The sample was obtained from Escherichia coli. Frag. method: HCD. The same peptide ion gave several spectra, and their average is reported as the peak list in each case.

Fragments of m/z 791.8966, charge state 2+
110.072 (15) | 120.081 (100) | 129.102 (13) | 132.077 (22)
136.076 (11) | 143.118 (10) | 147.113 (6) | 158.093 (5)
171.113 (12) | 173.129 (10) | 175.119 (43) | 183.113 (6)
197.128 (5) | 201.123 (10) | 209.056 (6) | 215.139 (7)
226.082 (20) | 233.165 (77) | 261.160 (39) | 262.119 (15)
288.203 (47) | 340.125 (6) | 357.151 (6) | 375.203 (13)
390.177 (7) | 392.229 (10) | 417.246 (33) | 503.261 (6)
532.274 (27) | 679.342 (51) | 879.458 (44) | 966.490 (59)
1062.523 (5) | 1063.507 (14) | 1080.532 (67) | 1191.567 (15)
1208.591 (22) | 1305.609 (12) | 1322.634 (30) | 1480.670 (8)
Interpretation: LFNQNSSLFDEIR
Reliability: confident
Other contenders: none close
Formula: C70H107N19O23
Calculated monoisotopic mass: 1581.7787 Da
Matched intensity: 83%
Bonds covered: 10 of 12
Ions assigned:
ion	m/z
immonium F	120.08
y1-NH3+	158.09
internal SL-CO	173.13
y1+	175.12
internal SL-H2O	183.11
internal SL	201.12
a2+	233.17
b2+	261.16
internal FN	262.12
y2+	288.20
internal NQN	357.15
b3+	375.20
internal FNQ	390.18
y3+	417.25
b4+	503.26
y4+	532.27
y5+	679.34
y7+	879.46
y8+	966.49
y9-H2O+	1062.52
y9-NH3+	1063.51
y9+	1080.53
y10-NH3+	1191.57
y10+	1208.59
y11-NH3+	1305.61
y11+	1322.63